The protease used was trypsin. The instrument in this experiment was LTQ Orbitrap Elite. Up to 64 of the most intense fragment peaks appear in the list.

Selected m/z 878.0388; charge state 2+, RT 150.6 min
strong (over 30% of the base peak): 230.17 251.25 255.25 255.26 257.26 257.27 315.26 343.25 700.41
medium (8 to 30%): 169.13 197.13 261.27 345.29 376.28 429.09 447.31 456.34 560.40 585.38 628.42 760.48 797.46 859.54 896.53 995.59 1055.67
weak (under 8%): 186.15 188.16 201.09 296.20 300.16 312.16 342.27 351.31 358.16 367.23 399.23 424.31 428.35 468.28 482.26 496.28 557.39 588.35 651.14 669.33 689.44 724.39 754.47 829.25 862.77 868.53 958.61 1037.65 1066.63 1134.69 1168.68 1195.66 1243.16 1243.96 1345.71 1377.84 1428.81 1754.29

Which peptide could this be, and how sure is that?
(tmt)-LLEDPVVAEIAK(tmt), probability 99%

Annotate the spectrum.
230.17  whole tag
296.20  int. PVV
300.16  int. VAE
312.16  int. DPV
315.26  a1
343.25  b1
358.16  int. LED
367.23  int. PVVA
376.28  y1
428.35  a2
447.31  y2
456.34  b2
496.28  int. PVVAE
557.39  a3
560.40  y3
585.38  b3
689.44  y4
700.41  b4
760.48  y5
797.46  b5
859.54  y6
868.53  a6
896.53  b6
958.61  y7
995.59  b7
1037.65  y8-H2O
1055.67  y8
1066.63  b8

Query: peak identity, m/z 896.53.
m/z 896.53 corresponds to b6, i.e. the first 6 residues (LLEDPV), charge 1+.